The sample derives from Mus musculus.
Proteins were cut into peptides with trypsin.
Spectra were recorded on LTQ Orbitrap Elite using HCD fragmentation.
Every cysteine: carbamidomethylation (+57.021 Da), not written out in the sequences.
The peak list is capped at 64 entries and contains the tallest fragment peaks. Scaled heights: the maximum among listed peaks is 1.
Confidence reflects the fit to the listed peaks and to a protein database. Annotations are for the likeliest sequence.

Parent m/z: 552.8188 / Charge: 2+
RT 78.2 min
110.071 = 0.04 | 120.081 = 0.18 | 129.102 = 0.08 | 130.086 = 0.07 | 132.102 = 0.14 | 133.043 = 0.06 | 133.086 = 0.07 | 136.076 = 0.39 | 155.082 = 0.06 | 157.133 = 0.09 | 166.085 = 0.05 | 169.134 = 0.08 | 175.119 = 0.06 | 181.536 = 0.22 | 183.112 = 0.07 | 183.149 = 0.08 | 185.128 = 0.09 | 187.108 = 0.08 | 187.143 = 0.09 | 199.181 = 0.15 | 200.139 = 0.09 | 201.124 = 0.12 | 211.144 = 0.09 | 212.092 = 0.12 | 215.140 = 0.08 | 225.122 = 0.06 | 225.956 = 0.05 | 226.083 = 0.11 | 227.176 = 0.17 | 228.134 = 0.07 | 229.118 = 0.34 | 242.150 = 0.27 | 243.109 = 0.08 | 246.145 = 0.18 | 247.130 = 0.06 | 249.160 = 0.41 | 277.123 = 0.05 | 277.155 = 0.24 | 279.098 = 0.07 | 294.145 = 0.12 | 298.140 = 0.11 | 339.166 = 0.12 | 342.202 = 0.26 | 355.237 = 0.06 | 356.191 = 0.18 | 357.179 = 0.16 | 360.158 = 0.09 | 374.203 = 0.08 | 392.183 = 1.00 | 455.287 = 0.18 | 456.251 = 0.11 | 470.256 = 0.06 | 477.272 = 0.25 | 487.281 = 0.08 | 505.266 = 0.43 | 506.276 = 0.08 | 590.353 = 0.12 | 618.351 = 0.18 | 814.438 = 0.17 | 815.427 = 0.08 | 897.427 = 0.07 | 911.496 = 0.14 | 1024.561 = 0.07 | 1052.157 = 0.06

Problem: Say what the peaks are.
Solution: y1 132.102 | immonium Y 136.076 | int. II-CO 199.181 | int. II 227.176 | y2-H2O 228.134 | y2-NH3 229.118 | int. LQ 242.150 | int. QN 243.109 | y2 246.145 | a2 249.160 | b2 277.155 | int. YD 279.098 | int. DII 342.202 | int. ILQ 355.237 | y3-H2O 356.191 | y3-NH3 357.179 | y3 374.203 | b3 392.183 | int. DIIL 455.287 | y4-NH3 470.256 | a4 477.272 | y4 487.281 | b4 505.266 | a5 590.353 | b5 618.351

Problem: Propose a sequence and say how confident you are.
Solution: {"LYDIILQNL": 0.99}

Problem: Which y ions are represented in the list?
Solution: y1, y2, y3 and y4.